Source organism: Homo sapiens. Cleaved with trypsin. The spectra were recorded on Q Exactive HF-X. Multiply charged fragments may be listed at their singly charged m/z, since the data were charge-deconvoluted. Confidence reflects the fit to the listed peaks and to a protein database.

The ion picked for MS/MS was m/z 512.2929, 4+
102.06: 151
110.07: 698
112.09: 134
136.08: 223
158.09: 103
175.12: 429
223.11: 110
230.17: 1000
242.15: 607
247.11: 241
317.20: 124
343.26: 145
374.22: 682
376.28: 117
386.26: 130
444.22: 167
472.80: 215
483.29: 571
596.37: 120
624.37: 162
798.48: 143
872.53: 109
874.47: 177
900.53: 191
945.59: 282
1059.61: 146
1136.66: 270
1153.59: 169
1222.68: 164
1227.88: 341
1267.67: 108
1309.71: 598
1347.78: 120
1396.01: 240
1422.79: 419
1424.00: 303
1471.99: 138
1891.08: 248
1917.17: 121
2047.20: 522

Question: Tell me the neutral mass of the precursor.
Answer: (m/z − 1.00728) × 4 = 2045.142 Da.

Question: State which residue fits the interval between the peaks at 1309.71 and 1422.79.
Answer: Gap 113.08: leucine or isoleucine (L/I), residue mass 113.08.

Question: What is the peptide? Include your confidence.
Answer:
* [+229.1629]-SGHILSYDNIK[+229.1629]NAR (confidence 0.99)

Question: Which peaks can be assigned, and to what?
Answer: 230.17 cleaved tag; 110.07 imm. H; 374.22 b2; 1309.71 y9; 483.29 a3; 175.12 y1; 1422.79 y10; 136.08 imm. Y; 472.80 y6 2+; 1222.68 y8; 624.37 b4; 1059.61 y7; 112.09 imm. R-NH3; 317.20 b1; 596.37 a4; 158.09 y1-NH3

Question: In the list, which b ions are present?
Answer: b1, b2 and b4.

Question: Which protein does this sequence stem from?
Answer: Nuclear receptor corepressor 1 (NCOR1, O75376), residues 1216 to 1229.

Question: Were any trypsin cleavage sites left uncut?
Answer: The peptide has 1, after K11.

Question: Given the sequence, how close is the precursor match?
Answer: We calculate m/z 512.2929, so the error is +0.1 ppm.